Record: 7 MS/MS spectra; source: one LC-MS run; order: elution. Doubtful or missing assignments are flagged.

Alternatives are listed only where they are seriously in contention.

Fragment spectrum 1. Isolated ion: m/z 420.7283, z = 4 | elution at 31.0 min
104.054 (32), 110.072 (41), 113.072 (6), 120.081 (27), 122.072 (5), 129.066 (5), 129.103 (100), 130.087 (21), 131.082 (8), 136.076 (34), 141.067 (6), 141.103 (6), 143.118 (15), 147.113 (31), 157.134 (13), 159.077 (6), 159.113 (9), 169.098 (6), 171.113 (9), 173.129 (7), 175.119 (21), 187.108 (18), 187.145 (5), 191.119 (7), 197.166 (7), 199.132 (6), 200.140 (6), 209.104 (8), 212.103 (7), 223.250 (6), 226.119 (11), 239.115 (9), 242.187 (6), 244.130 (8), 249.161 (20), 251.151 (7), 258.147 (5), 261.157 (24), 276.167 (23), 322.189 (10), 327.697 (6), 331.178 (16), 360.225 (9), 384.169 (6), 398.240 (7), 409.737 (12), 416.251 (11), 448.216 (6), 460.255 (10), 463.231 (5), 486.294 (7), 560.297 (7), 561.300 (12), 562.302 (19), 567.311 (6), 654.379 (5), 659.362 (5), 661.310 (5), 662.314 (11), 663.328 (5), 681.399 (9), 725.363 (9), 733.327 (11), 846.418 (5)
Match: KLSSMDVTHAHLVNK
How sure: very high
Calculated monoisotopic mass: 1678.8825 Da
Taxon: Homo sapiens
Residues the ladder does not order: K1-L2, A10-L12
Fragment annotation: y1 147.113, y2 261.157, y2^2+ 131.082, y3 360.225, y6 681.399, y7^2+ 409.737, y8^2+ 460.255, y10^2+ 567.311, b2 242.187, b4 416.251, b6 662.314, y1-18 129.103, y1-17 130.087, y2-17 244.130, b4-18 398.240, int. AHL 322.189, immonium M 104.054, immonium H 110.072

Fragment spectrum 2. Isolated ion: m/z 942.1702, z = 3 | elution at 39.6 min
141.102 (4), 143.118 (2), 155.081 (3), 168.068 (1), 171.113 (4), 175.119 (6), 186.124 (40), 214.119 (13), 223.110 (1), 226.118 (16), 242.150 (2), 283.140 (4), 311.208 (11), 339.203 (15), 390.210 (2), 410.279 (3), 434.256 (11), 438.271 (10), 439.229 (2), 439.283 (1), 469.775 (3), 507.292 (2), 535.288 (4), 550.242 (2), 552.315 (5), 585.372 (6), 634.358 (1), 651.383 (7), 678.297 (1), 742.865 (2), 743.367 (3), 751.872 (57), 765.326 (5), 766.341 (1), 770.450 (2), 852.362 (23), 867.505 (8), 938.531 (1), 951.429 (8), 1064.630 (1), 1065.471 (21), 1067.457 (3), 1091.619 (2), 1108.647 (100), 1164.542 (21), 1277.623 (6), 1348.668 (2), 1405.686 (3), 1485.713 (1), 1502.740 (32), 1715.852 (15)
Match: SQIVARGLIARGVPGAIVNVSSQC[Carbamidomethyl]SQR at M+1
How sure: low
Other possibilities: SQ[Deamidated]IVARGLIARGVPGAIVNVSSQC[Carbamidomethyl]SQR (low)
Taxon: Homo sapiens
Fragment annotation (best match): y1 175.119, y3 390.210, y4 550.242, y5 678.297, y6 765.326, y7 852.362, y8 951.429, y9 1065.471, y10 1164.542, y11 1277.623, y12 1348.668, y13 1405.686, y14 1502.740, y14^2+ 751.872, y14-17 1485.713, y14-18^2+ 742.865, y14-17^2+ 743.367, b22-18^2+ 1064.630, int. PGA 226.118, int. GAI 242.150, int. PGAI 339.203, int. PGAIV 438.271, int. PGAIVN 552.315

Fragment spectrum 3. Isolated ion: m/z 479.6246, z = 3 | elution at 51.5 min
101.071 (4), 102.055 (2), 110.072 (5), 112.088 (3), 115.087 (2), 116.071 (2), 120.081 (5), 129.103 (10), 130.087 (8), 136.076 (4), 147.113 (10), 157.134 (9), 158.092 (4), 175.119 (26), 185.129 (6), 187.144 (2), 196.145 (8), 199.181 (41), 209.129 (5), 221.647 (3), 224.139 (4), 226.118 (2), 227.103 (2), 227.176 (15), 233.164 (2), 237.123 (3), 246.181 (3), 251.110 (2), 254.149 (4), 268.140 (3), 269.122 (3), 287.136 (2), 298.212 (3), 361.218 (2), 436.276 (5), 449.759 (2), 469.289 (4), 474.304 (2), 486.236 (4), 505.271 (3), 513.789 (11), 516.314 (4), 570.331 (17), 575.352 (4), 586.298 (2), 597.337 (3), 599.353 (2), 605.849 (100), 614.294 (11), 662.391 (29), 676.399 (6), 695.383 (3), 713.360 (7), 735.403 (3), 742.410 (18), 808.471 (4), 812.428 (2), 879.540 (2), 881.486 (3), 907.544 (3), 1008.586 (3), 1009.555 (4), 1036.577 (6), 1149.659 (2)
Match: LLALQRPELVER
How sure: very high
Calculated monoisotopic mass: 1435.8511 Da
Taxon: Homo sapiens
Residues the ladder does not order: P7-E8, L9-E11
Fragment annotation: y1 175.119, y4 516.314, y6 742.410, y7^2+ 449.759, y8^2+ 513.789, y9^2+ 570.331, y10^2+ 605.849, y11^2+ 662.391, b2 227.176, b3 298.212, y1-17 158.092, y2-17 287.136, y7-17 881.486, y8-17^2+ 505.271, y10-17^2+ 597.337, a2 199.181, int. LA-28 157.134, int. LA 185.129, int. PE 227.103, int. ALQR 469.289, immonium Q 101.071, immonium E 102.055, immonium R-17 112.088

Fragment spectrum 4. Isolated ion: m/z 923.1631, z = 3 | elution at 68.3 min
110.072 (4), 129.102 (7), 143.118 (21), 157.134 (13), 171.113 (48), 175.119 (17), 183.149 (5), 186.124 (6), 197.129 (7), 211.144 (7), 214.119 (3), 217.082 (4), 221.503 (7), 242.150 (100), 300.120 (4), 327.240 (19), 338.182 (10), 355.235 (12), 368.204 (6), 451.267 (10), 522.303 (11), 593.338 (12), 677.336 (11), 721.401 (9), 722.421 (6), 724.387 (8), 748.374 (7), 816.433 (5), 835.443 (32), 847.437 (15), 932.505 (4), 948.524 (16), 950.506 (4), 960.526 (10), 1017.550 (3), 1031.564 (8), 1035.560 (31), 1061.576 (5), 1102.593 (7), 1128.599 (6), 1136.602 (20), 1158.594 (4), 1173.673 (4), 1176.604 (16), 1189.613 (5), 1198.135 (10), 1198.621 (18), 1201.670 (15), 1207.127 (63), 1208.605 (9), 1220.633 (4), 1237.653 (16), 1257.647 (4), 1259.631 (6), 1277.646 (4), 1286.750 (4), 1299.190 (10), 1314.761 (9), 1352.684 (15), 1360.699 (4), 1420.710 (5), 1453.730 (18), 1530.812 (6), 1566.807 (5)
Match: AVAIPNRPPDAVLTDTTSLNQAALYR
How sure: very high
Calculated monoisotopic mass: 2766.4664 Da
Taxon: Homo sapiens
Residues the ladder does not order: A1-V2, N6-R7, P8-D10
Fragment annotation: y1 175.119, y2 338.182, y3 451.267, y4 522.303, y5 593.338, y6 721.401, y7 835.443, y8 948.524, y9 1035.560, y10 1136.602, y11 1237.653, y12 1352.684, y13 1453.730, y14 1566.807, y21^2+ 1158.594, y22^2+ 1207.127, y24^2+ 1299.190, b2 171.113, b3 242.150, b4 355.235, b7 722.421, b10 1031.564, b11 1102.593, b12 1201.670, b13 1314.761, b15 1530.812, b16^2+ 816.433, y9-18 1017.550, y11-17 1220.633, y22-18^2+ 1198.135, y22-17^2+ 1198.621, a2 143.118, a4 327.240, a12 1173.673, a13 1286.750, int. IP-28 183.149, int. IP 211.144, int. TD 217.082, int. PNR 368.204, int. PNRPPD 677.336

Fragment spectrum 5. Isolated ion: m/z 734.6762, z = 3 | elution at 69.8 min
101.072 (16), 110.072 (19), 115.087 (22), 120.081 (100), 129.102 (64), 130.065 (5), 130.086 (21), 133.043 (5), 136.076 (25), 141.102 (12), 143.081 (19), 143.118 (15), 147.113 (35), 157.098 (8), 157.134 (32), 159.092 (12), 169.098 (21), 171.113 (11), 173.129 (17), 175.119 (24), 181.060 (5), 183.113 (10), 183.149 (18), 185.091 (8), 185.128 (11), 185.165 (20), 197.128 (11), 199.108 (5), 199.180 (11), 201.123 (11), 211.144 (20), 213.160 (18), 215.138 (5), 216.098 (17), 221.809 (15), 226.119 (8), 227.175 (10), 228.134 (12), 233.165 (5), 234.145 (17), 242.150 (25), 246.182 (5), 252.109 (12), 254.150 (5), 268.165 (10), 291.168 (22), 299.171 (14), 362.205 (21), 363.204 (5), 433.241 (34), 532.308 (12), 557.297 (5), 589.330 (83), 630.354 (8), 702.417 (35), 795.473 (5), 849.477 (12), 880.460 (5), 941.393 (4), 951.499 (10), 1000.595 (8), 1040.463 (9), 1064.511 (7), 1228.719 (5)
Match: [Carbamyl]-LDC[Carbamidomethyl]TTAGWGSC[Carbamidomethyl]TFIGVAAGSK
How sure: high
Calculated monoisotopic mass: 2200.9881 Da
Taxon: Homo sapiens
Residues the ladder does not order: D2-T12
Fragment annotation: y1 147.113, y2 234.145, y3 291.168, y4 362.205, y5 433.241, y6 532.308, y7 589.330, y8 702.417, y9 849.477, b1 157.098, y1-17 130.086, a1 129.102, int. AA-28 115.087, int. AA 143.081, int. IG-28 143.118, int. IG 171.113, int. AGS 216.098, int. GVA 228.134, int. VAA 242.150, int. GVAA 299.171, immonium F 120.081, immonium C(cam) 133.043, immonium W 159.092

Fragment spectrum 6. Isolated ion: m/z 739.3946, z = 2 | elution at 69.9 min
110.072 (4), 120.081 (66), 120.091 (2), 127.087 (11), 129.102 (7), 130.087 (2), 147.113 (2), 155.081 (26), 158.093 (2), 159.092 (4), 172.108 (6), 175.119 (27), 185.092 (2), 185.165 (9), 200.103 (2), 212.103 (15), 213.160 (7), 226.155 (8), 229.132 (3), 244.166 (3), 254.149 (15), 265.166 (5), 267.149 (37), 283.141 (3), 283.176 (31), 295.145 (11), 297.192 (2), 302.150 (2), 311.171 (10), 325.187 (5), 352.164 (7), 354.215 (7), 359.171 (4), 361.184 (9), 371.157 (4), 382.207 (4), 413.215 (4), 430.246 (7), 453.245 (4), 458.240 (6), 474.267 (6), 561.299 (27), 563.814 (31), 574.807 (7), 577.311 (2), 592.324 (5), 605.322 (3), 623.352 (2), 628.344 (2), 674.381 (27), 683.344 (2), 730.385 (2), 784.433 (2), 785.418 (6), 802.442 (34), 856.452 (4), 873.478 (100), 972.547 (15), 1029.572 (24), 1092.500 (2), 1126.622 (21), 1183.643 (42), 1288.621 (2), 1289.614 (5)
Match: FFGPGVAQLSIADR
How sure: very high
Calculated monoisotopic mass: 1476.7725 Da
Taxon: Homo sapiens
Residues the ladder does not order: A12-D13
Fragment annotation: y1 175.119, y3 361.184, y4 474.267, y5 561.299, y6 674.381, y7 802.442, y8 873.478, y9 972.547, y10 1029.572, y11 1126.622, y11^2+ 563.814, y12 1183.643, y12^2+ 592.324, b2 295.145, b3 352.164, y1-17 158.093, y7-18 784.433, y7-17 785.418, y8-17 856.452, a2 267.149, parent-18^2+ 730.385, int. GP-28 127.087, int. GP 155.081, int. AQ-28 172.108, int. AQ 200.103, int. GPG 212.103, int. PGV 254.149, int. FGP 302.150, int. GPGV 311.171, int. PGVA 325.187, int. FGPG 359.171, int. PGVAQ 453.245, immonium F 120.081

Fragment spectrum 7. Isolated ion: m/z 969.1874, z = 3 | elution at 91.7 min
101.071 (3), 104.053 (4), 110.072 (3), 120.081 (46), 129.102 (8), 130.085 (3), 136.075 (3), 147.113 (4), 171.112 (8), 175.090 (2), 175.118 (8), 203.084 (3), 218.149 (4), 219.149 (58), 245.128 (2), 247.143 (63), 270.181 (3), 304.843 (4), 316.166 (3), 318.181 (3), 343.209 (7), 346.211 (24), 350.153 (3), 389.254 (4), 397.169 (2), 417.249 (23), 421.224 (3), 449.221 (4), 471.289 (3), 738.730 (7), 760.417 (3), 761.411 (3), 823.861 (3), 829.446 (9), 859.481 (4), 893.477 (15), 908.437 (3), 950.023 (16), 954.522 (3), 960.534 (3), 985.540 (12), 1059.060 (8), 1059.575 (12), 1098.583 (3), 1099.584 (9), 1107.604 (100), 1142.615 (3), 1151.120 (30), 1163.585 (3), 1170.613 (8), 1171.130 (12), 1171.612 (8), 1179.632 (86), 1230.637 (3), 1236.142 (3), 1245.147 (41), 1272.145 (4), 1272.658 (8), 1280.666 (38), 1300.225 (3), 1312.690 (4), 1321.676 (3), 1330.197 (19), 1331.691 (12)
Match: FVVAMGSPFALQNTITSGIVSSAQRPAR
How sure: high
Calculated monoisotopic mass: 2904.5280 Da
Taxon: Homo sapiens
Residues the ladder does not order: F1-V2, P8-F9, N13-R25, P26-A27
Fragment annotation: y1 175.118, y3 343.209, y16^2+ 829.446, y17^2+ 893.477, y18^2+ 950.023, y19^2+ 985.540, y21^2+ 1107.604, y22^2+ 1151.120, y23^2+ 1179.632, y24^2+ 1245.147, y25^2+ 1280.666, y26^2+ 1330.197, b2 247.143, b3 346.211, b4 417.249, y13-17 1312.690, y21-18^2+ 1098.583, y22-17^2+ 1142.615, y23-18^2+ 1170.613, y24-18^2+ 1236.142, y25-17^2+ 1272.145, b12-18 1230.637, b26-18^2+ 1321.676, a2 219.149, a4 389.254, int. VA 171.112, int. AM-28 175.090, int. AM 203.084, int. PF 245.128, int. VVA 270.181, int. PFA 316.166, immonium Q 101.071, immonium M 104.053, immonium F 120.081

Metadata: The sample was taken from Homo sapiens. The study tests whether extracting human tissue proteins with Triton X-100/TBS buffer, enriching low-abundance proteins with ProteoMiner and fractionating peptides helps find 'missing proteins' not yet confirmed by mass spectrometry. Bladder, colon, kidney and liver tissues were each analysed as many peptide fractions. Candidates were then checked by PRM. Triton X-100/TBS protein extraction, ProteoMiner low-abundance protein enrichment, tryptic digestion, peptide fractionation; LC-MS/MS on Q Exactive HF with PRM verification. Sample details: material: liver tissue; method: LC-MS/MS, Q Exactive HF. MS/MS fragmentation: HCD.